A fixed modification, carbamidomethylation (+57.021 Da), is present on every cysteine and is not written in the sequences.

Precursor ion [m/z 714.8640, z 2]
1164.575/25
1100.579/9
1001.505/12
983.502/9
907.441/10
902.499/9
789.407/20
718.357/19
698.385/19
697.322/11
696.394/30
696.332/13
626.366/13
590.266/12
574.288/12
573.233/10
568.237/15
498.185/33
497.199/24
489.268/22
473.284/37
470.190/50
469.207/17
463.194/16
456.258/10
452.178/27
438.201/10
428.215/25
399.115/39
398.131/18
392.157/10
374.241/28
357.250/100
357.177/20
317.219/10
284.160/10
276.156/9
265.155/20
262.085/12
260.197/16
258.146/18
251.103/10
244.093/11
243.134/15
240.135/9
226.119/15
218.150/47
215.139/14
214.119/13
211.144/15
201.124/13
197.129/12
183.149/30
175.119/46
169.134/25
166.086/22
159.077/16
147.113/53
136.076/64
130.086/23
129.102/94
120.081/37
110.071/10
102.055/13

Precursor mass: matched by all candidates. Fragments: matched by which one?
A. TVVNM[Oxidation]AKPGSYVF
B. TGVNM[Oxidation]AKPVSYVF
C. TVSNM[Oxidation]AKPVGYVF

Answer: B
In terms of matched b and y ions, the counts are 6 for A, 9 for B and 6 for C.

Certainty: firm, 99%
Fragment annotation: 120.081 F immonium; 136.076 Y immonium; 159.077 b2; 166.086 y1; 240.135 b3-18; 258.146 b3; 265.155 y2; 284.160 internal PVS; 428.215 y3; 573.233 b6-17; 590.266 b6; 718.357 b7; 983.502 b10-18; 1001.505 b10; 1100.579 b11-64; 1164.575 b11